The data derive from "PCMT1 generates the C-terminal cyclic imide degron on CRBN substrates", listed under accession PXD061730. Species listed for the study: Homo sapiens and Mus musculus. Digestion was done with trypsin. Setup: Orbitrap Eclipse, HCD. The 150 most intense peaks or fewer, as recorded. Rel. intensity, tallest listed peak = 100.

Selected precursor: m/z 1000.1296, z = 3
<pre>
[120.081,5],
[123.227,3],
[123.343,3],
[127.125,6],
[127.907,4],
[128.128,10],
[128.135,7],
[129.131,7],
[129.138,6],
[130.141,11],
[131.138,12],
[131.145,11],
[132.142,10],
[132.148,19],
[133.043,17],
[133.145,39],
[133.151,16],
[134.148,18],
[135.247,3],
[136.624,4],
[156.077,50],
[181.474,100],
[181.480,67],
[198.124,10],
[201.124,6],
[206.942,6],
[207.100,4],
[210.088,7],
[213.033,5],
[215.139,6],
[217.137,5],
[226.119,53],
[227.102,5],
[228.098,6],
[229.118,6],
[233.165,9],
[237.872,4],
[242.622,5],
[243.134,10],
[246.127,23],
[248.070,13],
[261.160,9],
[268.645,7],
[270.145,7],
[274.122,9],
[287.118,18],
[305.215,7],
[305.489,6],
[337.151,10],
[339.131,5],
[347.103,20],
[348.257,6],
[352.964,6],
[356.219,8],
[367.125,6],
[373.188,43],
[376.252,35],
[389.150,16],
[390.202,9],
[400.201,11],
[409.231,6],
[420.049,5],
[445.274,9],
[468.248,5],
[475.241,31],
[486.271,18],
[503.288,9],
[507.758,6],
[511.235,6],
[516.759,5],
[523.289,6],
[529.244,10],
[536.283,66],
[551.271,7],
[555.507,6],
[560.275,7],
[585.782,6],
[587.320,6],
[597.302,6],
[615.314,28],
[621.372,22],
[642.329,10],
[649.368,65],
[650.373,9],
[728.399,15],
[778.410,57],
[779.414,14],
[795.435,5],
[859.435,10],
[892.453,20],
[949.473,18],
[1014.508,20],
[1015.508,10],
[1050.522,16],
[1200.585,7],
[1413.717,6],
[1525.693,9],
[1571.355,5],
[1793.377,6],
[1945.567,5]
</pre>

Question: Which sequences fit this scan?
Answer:
  (+304.21)-AC(+57.02)IENGTSC(+57.02)IDIC(+57.02)GEPQFLELMH, probability 99%

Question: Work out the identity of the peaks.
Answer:
m/z 156.077: y1 +H
m/z 287.118: y2 +M
m/z 400.201: y3 +L
m/z 529.244: y4 +E
m/z 642.329: y5 +L
m/z 1014.508: y8 +PQF
m/z 507.758: y8(2+)
m/z 376.252: b1 +(+304.21)-A
m/z 536.283: b2 +C(+57.02)
m/z 649.368: b3 +I
m/z 778.410: b4 +E
m/z 892.453: b5 +N
m/z 949.473: b6 +G
m/z 1050.522: b7 +T
m/z 1525.693: b11
m/z 511.235: y4-H2O
m/z 348.257: a1
m/z 621.372: a3
m/z 347.103: internal C(+57.02)GE
m/z 356.219: internal LEL
m/z 373.188: internal PQF
m/z 389.150: internal C(+57.02)ID
m/z 390.202: internal FLE
m/z 486.271: internal PQFL
m/z 503.288: internal FLEL
m/z 615.314: internal PQFLE
m/z 728.399: internal PQFLEL
m/z 120.081: imm(F)
m/z 133.043: imm(C(cam))
m/z 305.215: cleaved tag
m/z 127.125: reporter
m/z 128.128: reporter
m/z 128.135: reporter
m/z 129.131: reporter
m/z 129.138: reporter
m/z 130.141: reporter
m/z 131.138: reporter
m/z 131.145: reporter
m/z 132.142: reporter
m/z 132.148: reporter
m/z 133.145: reporter
m/z 133.151: reporter
m/z 134.148: reporter
m/z 650.373: b3+i
m/z 779.414: b4+i
m/z 1015.508: y8+i

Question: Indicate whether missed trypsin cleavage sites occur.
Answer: Missed cleavages: none.

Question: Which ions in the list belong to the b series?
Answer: b1, b2, b3, b4, b5, b6, b7 and b11.